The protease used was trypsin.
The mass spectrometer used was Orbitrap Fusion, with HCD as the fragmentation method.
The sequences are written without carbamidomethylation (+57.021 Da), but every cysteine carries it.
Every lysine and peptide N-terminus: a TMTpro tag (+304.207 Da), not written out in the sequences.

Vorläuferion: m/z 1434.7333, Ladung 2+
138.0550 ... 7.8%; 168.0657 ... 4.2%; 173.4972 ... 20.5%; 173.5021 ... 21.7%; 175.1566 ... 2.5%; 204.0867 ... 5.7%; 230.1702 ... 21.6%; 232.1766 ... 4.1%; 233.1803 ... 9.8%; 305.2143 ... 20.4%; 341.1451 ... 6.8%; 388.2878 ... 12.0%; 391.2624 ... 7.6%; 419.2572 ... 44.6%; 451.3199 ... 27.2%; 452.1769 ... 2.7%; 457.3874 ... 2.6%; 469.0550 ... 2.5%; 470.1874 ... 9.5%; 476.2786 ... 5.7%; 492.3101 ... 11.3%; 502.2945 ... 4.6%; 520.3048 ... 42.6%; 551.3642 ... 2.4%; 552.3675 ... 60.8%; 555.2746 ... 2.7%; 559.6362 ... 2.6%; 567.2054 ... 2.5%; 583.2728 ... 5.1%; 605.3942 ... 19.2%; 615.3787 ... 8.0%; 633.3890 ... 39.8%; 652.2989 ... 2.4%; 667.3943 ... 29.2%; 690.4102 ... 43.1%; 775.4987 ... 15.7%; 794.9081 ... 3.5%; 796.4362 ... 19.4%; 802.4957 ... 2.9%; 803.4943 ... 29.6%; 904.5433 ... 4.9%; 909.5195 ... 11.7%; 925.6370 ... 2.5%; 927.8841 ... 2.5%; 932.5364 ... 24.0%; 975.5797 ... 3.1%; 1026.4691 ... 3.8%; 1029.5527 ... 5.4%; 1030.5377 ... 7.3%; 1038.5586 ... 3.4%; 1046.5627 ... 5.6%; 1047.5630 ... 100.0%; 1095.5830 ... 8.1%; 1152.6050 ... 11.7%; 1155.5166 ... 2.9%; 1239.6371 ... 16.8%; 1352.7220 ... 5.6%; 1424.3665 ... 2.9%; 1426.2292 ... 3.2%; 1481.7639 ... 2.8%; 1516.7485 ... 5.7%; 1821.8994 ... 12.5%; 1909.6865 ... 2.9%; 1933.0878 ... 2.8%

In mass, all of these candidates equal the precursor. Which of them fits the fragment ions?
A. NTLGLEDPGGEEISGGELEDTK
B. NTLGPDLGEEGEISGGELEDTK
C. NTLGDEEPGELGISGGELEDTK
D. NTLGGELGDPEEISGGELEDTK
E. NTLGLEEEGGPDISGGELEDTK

(A)
Looking at matched b and y ions, we get 20 for A, 16 for B, 15 for C, 17 for D and 17 for E.

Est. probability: 0.99
Peaks accounted for: whole tag 305.2143, PGGE internal 341.1451, a1 391.2624, b1 419.2572, y1 451.3199, PGGEE internal 470.1874, a2 492.3101, b2-18 502.2945, b2 520.3048, y2 552.3675, PGGEEI internal 583.2728, a3 605.3942, b3-18 615.3787, b3 633.3890, y3 667.3943, b4 690.4102, a5 775.4987, y4 796.4362, b5 803.4943, a6 904.5433, y5 909.5195, b6 932.5364, b7-18 1029.5527, b7-17 1030.5377, y6 1038.5586, b7 1047.5630, y7 1095.5830, y8 1152.6050, y9 1239.6371, y10 1352.7220, parent-17^2 1426.2292, y11 1481.7639, b12 1516.7485, y15 1821.8994